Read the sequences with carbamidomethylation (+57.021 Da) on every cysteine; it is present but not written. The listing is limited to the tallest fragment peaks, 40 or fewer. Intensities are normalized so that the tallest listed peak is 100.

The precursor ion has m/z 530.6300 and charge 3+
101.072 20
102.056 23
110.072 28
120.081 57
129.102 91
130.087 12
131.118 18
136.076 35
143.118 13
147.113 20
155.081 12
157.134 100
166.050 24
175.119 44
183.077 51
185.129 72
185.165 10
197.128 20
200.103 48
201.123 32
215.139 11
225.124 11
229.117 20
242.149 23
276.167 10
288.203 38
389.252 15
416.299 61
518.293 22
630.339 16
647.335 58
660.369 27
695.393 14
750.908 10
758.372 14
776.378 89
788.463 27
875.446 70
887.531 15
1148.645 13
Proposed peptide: AQLQNFVKEDLRK as its M+1 isotope
Confidence: 0.90
Other possibilities: none
Mods: none | Calculated monoisotopic mass: 1587.8733 Da | Species: Homo sapiens
Explained peaks: Imm-Q = 101.072, Imm-E = 102.056, Imm-F = 120.081, y1-H2O+ = 129.102, y1-NH3+ = 130.087, y1+ = 147.113, b2-NH3+ = 183.077, b2+ = 200.103, y3+ = 416.299, y10-NH3++ = 630.339, y5+ = 660.369, y11++ = 695.393, y12-NH3++ = 750.908, y6+ = 788.463, y7+ = 887.531, y9+ = 1148.645

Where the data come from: The sample originates from Homo sapiens. Experimental condition: material: peripheral blood mononuclear cells; treatment: untreated control; extract: cytoplasmic proteins; method: LC-MS/MS, Q Exactive. The digestion used trypsin. The technique used to fragment the peptides was HCD.